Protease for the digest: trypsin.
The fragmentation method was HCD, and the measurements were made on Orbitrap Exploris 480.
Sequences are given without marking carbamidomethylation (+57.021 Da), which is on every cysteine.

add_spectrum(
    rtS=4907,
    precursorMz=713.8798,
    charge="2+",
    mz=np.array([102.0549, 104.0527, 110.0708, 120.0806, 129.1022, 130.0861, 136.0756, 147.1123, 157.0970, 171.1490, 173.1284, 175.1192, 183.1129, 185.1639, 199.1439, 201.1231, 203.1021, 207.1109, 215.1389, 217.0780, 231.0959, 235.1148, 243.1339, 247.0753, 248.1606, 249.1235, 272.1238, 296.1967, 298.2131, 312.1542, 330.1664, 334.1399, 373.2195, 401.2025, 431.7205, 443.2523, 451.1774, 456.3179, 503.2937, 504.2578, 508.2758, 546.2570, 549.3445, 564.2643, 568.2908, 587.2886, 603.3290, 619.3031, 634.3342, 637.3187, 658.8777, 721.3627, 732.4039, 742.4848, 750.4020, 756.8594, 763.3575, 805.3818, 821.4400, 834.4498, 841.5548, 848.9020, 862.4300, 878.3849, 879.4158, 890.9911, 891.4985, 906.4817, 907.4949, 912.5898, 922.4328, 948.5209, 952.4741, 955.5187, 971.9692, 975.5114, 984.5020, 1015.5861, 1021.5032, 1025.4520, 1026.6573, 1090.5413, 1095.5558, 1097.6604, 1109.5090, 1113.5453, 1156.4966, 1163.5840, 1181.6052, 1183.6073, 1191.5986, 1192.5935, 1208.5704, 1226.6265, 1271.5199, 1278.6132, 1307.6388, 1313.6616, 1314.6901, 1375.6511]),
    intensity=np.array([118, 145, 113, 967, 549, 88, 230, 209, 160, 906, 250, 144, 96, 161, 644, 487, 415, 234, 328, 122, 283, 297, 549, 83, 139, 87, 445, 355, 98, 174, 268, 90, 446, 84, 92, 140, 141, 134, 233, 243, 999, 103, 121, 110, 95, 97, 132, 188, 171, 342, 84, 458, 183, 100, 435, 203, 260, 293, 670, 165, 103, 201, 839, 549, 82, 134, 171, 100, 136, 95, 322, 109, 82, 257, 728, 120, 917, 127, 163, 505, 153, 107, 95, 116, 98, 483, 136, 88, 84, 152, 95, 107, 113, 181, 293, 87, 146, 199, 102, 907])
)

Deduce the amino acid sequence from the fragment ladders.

Neutral precursor mass: 1425.745 Da, from m/z 713.8798 at charge 2+.

y series (read from the C-terminus; start 19.018, water plus a proton):
y1 147.1123: +128.0945 = K
y2 248.1606: +101.0483 = T
y4 508.2758: +260.1152 = perhaps L/I + M(+15.99), or P + Y (order unknown)
y5 637.3187: +129.0429 = E
y6 750.4020: +113.0833 = L/I
y7 821.4400: +71.0380 = A
y8 984.5020: +163.0620 = Y
y9 1113.5453: +129.0433 = E
y10 1226.6265: +113.0812 = L/I
y11 1313.6616: +87.0351 = S
End of the y ladder to MH+: 113.09 = L/I

We read the b series from the N-terminus, starting from a proton (1.007):
b2 201.1231: +200.1158 = perhaps L/I + S, or T + V (order unknown)
b4 443.2523: +242.1292 = perhaps E + L/I, or K + N (order unknown)

Reading, N- to C-terminus: LSLEYALE[260.1152]TK (unresolved stretches are given as masses). Each L may be isoleucine.

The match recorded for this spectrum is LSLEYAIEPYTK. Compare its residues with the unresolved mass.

260.1152 = PY (calculated 260.116)
Peptide mass: 1425.739 Da (calculated).

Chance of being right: 99%
Fragment matches: 147.1123 = y1, 248.1606 = y2, 508.2758 = y4, 637.3187 = y5, 750.4020 = y6, 821.4400 = y7, 984.5020 = y8, 1113.5453 = y9, 1226.6265 = y10, 1313.6616 = y11, 201.1231 = b2, 443.2523 = b4, 129.1022 = y1-H2O, 130.0861 = y1-NH3, 619.3031 = y5-H2O, 183.1129 = b2-H2O, 296.1967 = b3-H2O, 173.1284 = a2, 312.1542 = int SLE-H2O, 330.1664 = int SLE, 102.0549 = imm. E, 136.0756 = imm. Y
Probably mixed in: GVDMFDCVMPTR (2+), giving 157.0970 = b2, 175.1192 = y1, 272.1238 = b3, 373.2195 = y3, 504.2578 = y4, 603.3290 = y5, 763.3575 = y6, 878.3849 = y7, 1025.4520 = y8, 1156.4966 = y9, 1271.5199 = y10